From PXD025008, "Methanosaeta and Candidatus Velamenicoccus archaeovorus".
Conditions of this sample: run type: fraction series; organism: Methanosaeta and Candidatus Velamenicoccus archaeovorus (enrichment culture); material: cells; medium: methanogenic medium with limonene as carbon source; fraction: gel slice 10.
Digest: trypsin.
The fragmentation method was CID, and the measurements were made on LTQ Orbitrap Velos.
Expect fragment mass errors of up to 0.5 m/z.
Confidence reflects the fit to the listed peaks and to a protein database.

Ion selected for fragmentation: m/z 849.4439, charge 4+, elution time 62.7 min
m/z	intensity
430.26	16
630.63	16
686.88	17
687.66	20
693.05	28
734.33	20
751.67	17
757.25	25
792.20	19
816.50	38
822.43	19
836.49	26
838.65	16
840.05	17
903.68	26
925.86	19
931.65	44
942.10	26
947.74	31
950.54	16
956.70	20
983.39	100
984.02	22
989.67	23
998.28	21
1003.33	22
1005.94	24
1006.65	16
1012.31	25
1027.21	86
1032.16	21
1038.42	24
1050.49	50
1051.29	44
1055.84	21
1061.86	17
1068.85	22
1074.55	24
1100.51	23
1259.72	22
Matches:
1. IVATGSGSPVAYGVLEAM[Oxidation]YKPGISVEDGTVLAAR [very likely]
Theoretical neutral mass: 3393.7490 Da | Precursor mass error: -0.7 ppm | Cleavages seen: 9 of 33 | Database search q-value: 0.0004 | Observed mass: 3393.746 Da | Order taken from the database: I1-V2, A3-V14, A17-M18, P21-V25, E26-V30, L31-R34
Assigned peaks:
430.26	16	y4+
630.63	16	y6+ or b14++
686.88	17	n/a
687.66	20	n/a
693.05	28	y14++
734.33	20	n/a
751.67	17	n/a
757.25	25	n/a
792.20	19	n/a
816.50	38	n/a
822.43	19	n/a
836.49	26	n/a
838.65	16	y16++
840.05	17	n/a
903.68	26	n/a
925.86	19	n/a
931.65	44	y9+
942.10	26	b19++
947.74	31	y18++
950.54	16	n/a
956.70	20	n/a
983.39	100	n/a
984.02	22	n/a
989.67	23	n/a
998.28	21	n/a
1003.33	22	n/a
1005.94	24	b20++
1006.65	16	n/a
1012.31	25	y19++
1027.21	86	n/a
1032.16	21	n/a
1038.42	24	n/a
1050.49	50	n/a
1051.29	44	n/a
1055.84	21	n/a
1061.86	17	y32+++
1068.85	22	y20++
1074.55	24	n/a
1100.51	23	y11-NH3+
1259.72	22	b14+